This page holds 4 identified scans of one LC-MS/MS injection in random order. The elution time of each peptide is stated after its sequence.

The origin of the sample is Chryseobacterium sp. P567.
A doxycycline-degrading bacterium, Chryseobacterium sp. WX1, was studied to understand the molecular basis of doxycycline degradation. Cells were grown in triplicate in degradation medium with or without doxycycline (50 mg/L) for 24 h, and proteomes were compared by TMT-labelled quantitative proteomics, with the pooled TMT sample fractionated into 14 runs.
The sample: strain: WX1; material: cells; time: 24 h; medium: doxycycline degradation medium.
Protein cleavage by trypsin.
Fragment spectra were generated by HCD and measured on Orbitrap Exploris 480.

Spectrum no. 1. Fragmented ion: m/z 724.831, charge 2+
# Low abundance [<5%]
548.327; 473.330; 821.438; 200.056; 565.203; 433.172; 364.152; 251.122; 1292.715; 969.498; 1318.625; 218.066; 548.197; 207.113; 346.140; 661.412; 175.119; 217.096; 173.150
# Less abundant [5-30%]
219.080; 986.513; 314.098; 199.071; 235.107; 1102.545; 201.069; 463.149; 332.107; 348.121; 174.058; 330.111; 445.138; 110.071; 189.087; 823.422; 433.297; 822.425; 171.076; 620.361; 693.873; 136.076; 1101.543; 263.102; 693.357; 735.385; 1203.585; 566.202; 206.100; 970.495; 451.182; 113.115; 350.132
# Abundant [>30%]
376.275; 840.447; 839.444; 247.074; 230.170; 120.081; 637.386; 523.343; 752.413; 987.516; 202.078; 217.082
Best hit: MDTDFSDNFK(tmt) - firm
Interpreted peaks: 376.28 (y1); 523.34 (y2); 637.39 (y3); 752.41 (y4); 839.44 (y5); 986.51 (y6); 1101.54 (y7); 247.07 (b2); 348.12 (b3); 463.15 (b4); 620.36 (y3-NH3); 735.39 (y4-NH3); 821.44 (y5-H2O); 822.43 (y5-NH3); 330.11 (b3-H2O); 445.14 (b4-H2O); 219.08 (a2); 189.09 (internal-DT-CO); 199.07 (internal-DT-H2O); 207.11 (internal-FS-CO); 217.08 (internal-DT); 217.10 (internal-FS-H2O); 235.11 (internal-FS); 263.10 (internal-DF); 314.10 (internal-DTD-H2O); 332.11 (internal-DTD); 346.14 (internal-TDF-H2O); 350.13 (internal-DFS); 364.15 (internal-TDF); 451.18 (internal-TDFS); 120.08 (immonium F); 230.17 (whole tag); 823.42 (y5-NH3 isotope); 840.45 (y5 isotope)
RT: 28.5 min

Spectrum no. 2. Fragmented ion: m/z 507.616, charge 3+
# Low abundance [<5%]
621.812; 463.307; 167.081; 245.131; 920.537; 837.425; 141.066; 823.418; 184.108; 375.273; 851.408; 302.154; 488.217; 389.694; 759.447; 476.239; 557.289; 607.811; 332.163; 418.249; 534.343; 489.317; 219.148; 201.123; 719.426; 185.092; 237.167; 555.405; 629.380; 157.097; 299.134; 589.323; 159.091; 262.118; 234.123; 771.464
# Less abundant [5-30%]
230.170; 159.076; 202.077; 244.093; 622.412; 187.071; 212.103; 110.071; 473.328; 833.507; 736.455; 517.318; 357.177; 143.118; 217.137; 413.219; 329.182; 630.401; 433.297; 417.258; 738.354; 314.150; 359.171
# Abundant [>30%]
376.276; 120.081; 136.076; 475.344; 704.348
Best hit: DAGIMLSPNFVK(tmt) - firm
Interpreted peaks: 376.28 (y1); 475.34 (y2); 622.41 (y3); 736.46 (y4); 833.51 (y5); 417.26 (y5^2+); 920.54 (y6); 517.32 (y7^2+); 187.07 (b2); 244.09 (b3); 357.18 (b4); 488.22 (b5); 719.43 (y4-NH3); 159.08 (a2); 329.18 (a4); 157.10 (internal-SP-CO); 167.08 (internal-SP-H2O); 184.11 (internal-PN-CO); 185.09 (internal-SP); 201.12 (internal-LS); 212.10 (internal-PN); 217.14 (internal-IM-CO); 234.12 (internal-NF-CO); 245.13 (internal-IM); 262.12 (internal-NF); 299.13 (internal-SPN); 302.15 (internal-GIM); 332.16 (internal-MLS); 359.17 (internal-PNF); 120.08 (immonium F); 230.17 (whole tag)
RT: 36.7 min

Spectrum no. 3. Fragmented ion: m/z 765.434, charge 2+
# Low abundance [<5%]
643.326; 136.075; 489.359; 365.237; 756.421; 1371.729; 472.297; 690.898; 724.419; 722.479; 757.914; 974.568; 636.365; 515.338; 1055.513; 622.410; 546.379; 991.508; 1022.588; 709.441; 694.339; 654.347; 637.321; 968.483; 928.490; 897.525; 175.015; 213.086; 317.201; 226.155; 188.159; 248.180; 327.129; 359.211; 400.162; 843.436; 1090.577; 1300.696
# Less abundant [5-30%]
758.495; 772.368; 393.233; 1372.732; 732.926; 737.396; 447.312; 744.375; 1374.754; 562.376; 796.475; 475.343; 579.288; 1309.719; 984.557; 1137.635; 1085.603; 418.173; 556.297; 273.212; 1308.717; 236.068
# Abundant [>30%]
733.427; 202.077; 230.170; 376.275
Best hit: (tmt)-YYSEPVSVK(tmt) - firm
Interpreted peaks: 376.28 (y1); 475.34 (y2); 562.38 (y3); 758.50 (y5); 974.57 (y7); 1137.64 (y8); 393.23 (b1); 556.30 (b2); 643.33 (b3); 772.37 (b4); 968.48 (b6); 1055.51 (b7); 365.24 (a1); 744.38 (a4); 756.42 (precursor-H2O^2+); 136.08 (immonium Y); 230.17 (whole tag)
RT: 27.0 min

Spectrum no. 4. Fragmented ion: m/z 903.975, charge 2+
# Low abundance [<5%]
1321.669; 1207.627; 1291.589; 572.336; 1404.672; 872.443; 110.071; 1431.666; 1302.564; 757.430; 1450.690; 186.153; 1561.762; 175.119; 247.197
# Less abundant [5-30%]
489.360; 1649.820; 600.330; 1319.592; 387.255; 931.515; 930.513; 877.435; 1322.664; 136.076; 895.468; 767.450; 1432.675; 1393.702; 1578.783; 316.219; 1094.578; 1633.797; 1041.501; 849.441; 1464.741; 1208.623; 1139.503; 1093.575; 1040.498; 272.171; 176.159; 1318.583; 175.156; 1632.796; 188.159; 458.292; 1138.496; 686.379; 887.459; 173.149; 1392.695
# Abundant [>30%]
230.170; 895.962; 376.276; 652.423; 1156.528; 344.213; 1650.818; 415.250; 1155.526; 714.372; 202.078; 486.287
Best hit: (tmt)-NAANNYYDYLK(tmt) - firm
Interpreted peaks: 376.28 (y1); 489.36 (y2); 652.42 (y3); 767.45 (y4); 930.51 (y5); 1093.58 (y6); 1207.63 (y7); 1321.67 (y8); 1392.70 (y9); 344.21 (b1); 415.25 (b2); 486.29 (b3); 600.33 (b4); 714.37 (b5); 877.44 (b6); 1040.50 (b7); 1155.53 (b8); 1318.58 (b9); 1431.67 (b10); 1138.50 (b8-NH3); 316.22 (a1); 387.26 (a2); 458.29 (a3); 572.34 (a4); 686.38 (a5); 849.44 (a6); 895.47 (precursor-NH3^2+); 136.08 (immonium Y); 230.17 (whole tag); 931.52 (y5 isotope)
RT: 32.0 min